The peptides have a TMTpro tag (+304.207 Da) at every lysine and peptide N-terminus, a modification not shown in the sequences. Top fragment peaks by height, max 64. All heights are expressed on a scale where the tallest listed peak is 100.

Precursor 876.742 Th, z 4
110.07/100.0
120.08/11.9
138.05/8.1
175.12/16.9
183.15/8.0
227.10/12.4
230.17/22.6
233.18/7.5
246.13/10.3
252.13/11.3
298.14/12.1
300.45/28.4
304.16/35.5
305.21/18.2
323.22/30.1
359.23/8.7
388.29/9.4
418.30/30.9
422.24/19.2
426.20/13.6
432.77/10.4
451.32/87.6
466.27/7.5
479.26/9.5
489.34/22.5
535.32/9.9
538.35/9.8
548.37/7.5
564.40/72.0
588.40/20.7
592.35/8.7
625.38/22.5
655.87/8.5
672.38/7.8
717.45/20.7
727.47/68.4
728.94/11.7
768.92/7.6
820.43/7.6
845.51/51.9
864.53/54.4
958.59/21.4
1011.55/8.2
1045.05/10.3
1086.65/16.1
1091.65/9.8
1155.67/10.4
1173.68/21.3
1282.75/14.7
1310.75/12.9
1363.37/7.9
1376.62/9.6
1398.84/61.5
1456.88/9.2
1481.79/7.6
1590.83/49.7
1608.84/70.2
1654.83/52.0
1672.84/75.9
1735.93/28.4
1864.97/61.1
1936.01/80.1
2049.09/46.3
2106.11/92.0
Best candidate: LAVEQLQSHPEAQEALGPPLNIHYLK
Probability correct: 99%
Formula: C147[13C]14H257N37[15N]4O45 | Intensity explained: 67% | Bond coverage: 20 of 25 | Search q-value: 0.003 | Protein: Cytochrome c oxidase assembly factor 1 homolog (COA1, Q9GZY4) | Species: Homo sapiens | Stretches of unproven order: P10-E11, A12-Q13, P18-L20, N21-I22
Assignments: y1 = 451.32, y2 = 564.40, y3 = 727.47, y4 = 864.53, y4^2 = 432.77, y6 = 1091.65, y9 = 1398.84, b1 = 418.30, b2 = 489.34, b3 = 588.40, b4 = 717.45, b5 = 845.51, b6 = 958.59, b7 = 1086.65, b8 = 1173.68, b9 = 1310.75, b9^2 = 655.87, b11^2 = 768.92, b13 = 1735.93, b14 = 1864.97, b15 = 1936.01, b16 = 2049.09, b17 = 2106.11, b8-18 = 1155.67, b17-17^2 = 1045.05, a9 = 1282.75, int(PE) = 227.10, int(GPP) = 252.13, int(PEA) = 298.14, int(PPLN) = 422.24, int(PEAQ) = 426.20, int(PPLNI) = 535.32, int(PPLNIH) = 672.38, imm(H) = 110.07, intact tag = 305.21

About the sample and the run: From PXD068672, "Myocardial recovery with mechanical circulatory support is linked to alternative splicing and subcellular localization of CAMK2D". This one is from Homo sapiens. Conditions of this sample: material: left ventricular myocardium. The sample was digested using trypsin. Acquisition instrument: Q Exactive HF-X. Processing: isotope clusters collapsed and converted to charge 1; other peaks left as measured.